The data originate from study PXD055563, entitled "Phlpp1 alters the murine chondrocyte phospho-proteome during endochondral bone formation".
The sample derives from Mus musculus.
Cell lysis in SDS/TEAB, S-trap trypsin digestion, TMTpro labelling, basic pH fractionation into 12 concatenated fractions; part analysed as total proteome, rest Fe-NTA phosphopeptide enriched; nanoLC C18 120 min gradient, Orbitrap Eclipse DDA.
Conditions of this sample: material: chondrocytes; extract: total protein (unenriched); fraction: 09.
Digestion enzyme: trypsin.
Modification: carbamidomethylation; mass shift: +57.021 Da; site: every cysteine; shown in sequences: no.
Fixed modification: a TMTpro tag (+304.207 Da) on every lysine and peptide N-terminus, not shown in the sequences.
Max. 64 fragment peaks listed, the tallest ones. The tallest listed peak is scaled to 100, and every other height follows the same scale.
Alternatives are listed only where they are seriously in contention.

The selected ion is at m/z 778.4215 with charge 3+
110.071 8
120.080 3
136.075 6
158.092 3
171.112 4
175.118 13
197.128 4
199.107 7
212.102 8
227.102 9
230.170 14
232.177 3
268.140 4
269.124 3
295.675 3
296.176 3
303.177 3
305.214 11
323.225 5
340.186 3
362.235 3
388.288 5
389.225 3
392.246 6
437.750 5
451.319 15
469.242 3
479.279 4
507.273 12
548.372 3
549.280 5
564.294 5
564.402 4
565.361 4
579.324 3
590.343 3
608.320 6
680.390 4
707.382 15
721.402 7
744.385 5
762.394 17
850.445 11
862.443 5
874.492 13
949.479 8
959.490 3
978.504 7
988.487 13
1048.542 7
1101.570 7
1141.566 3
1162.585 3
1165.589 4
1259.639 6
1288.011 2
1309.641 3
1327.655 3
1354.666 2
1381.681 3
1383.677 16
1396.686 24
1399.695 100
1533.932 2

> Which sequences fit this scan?
SN[+0.9840]GPTPELLASSPPDNK - 99%

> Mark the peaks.
305.21 is cleaved tag, 340.19 is internal-PEL, 389.23 is y4++, 392.25 is b1, 437.75 is y5++, 451.32 is y1, 479.28 is a2, 507.27 is b2, 564.29 is b3, 565.36 is y2, 680.39 is y3, 744.39 is b5-H2O, 762.39 is b5, 874.49 is y5, 988.49 is b7, 1101.57 is b8

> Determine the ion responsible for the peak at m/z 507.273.
mz=507.273; ion=b2; description=the first 2 residues (SN), charge 1+

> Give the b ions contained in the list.
b1, b2, b3, b5, b7 and b8.

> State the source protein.
FERM, ARHGEF and pleckstrin domain-containing protein 1 (Farp1, F8VPU2), residues 864 to 880.

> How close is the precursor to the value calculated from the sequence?
The calculated m/z equals 778.4209; accordingly, the error equals +0.8 ppm.